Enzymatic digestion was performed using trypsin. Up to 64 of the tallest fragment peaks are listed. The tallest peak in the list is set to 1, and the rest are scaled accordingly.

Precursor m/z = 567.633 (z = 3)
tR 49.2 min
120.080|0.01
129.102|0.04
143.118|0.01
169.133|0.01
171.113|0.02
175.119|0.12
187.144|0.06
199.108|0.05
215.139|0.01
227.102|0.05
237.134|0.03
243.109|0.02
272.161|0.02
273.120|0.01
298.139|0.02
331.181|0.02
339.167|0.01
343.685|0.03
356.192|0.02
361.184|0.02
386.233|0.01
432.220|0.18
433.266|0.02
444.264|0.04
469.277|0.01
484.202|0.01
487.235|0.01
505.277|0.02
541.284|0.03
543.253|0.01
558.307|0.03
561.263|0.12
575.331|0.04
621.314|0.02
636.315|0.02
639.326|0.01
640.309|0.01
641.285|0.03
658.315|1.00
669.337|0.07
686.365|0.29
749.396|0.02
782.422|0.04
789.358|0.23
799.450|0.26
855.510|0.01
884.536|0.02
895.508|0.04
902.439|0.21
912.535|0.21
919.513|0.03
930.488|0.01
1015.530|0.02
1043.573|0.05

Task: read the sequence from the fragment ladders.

The precursor ion at m/z 567.633 carries charge 3+, so its neutral mass is 1699.877 Da.

From a start of water plus a proton (19.018), the y ions read from the C-terminal end:
y1 175.119: +156.101 = R
y ion 361.184: +186.065 = a gap that may be W, or A + D, or E + G (this step gives no order)
y ion 432.220: +71.036 = A
y ion 561.263: +129.043 = E
y ion 658.315: +97.052 = P
y ion 789.358: +131.043 = M
y ion 902.439: +113.081 = L/I
y ion 1015.530: +113.091 = L/I
The whole peptide (MH+) lies 685.35 above the last y ion, matching a gap (residues unknown)

Reading from the N-terminal end, the b series starts at a proton (1.007):
b ion 331.181: +330.174 = a gap (residues unknown)
b ion 444.264: +113.083 = L/I
b ion 558.307: +114.043 = N
b ion 686.365: +128.058 = Q
b ion 799.450: +113.085 = L/I
b ion 912.535: +113.085 = L/I
b ion 1043.573: +131.038 = M

Together the steps give {330.174}LNQLLMPEA{186.065}R, with each open stretch written as its mass. L = Leu or Ile.

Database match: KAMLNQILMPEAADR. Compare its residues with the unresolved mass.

KAM accounts for the 330.174 gap (calc. 330.173).
AD accounts for the 186.065 gap (calc. 186.064).
Calculated mass 1699.875 Da; observed 1699.877 Da.

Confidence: 99%
Peaks accounted for: 175.119 y(1), 199.108 internal PE-CO, 227.102 internal PE, 243.109 internal NQ, 273.120 y(2)-NH3, 298.139 internal PEA, 331.181 b(3), 343.685 b(6)++, 356.192 internal LNQ, 361.184 y(3), 432.220 y(4), 444.264 b(4), 469.277 internal LNQI, 484.202 internal PEAAD, 487.235 internal MLNQ, 541.284 b(5)-NH3, 543.253 y(5)-H2O, 558.307 b(5), 561.263 y(5), 640.309 y(6)-H2O, 641.285 y(6)-NH3, 658.315 y(6), 669.337 b(6)-NH3, 686.365 b(6), 782.422 b(7)-NH3, 789.358 y(7), 799.450 b(7), 884.536 a(8), 895.508 b(8)-NH3, 902.439 y(8), 912.535 b(8), 1015.530 y(9), 1043.573 b(9)